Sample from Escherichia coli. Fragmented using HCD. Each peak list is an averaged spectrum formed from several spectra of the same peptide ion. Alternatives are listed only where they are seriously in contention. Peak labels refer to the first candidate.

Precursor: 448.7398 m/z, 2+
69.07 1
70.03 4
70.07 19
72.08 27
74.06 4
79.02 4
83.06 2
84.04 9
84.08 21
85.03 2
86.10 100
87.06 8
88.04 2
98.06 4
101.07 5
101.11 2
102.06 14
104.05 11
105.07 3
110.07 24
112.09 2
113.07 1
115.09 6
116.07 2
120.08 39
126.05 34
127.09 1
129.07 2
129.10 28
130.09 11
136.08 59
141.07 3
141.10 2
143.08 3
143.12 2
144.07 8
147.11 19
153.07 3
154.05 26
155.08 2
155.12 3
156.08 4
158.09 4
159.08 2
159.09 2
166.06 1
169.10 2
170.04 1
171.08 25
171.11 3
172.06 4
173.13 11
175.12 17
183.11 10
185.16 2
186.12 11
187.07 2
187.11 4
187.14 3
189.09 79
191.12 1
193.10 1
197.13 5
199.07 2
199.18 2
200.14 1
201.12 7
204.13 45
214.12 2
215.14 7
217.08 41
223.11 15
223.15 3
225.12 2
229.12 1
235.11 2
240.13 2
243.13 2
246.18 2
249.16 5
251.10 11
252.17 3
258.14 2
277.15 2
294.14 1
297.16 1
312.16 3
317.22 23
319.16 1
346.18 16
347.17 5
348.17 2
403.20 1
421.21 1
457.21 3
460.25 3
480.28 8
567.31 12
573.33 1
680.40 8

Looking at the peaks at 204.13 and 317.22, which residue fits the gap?
With a residue mass of 113.08, leucine or isoleucine (L/I) matches the gap of 113.09.

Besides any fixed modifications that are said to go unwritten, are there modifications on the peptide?
None to report.

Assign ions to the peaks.
147.11 y(1), 204.13 y(2), 317.22 y(3), 480.28 y(4), 567.31 y(5), 680.40 y(6), 217.08 b(2), 129.10 y(1)-18, 130.09 y(1)-17, 186.12 y(2)-18, 187.11 y(2)-17, 199.07 b(2)-18, 312.16 b(3)-18, 189.09 a(2), 143.12 int LG-28, 171.11 int LG, 173.13 int LS-28, 183.11 int LS-18, 201.12 int LS, 215.14 int EL-28, 223.11 int SY-28, 225.12 int EL-18, 243.13 int EL, 249.16 int YL-28, 251.10 int SY, 277.15 int YL, 421.21 int SYLG, 84.04 immonium E-18, 84.08 immonium K-17, 86.10 immonium L/I, 101.11 immonium K, 102.06 immonium E, 136.08 immonium Y

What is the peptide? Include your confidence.
SELSYLGK
Confidence: 0.99
Close rivals: none in contention

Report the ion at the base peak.
The signal at m/z 86.10 corresponds to immonium L/I, namely the immonium ion of leucine or isoleucine.

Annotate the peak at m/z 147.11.
What appears at m/z 147.11 is y(1), namely the last residue (K), charge 1+.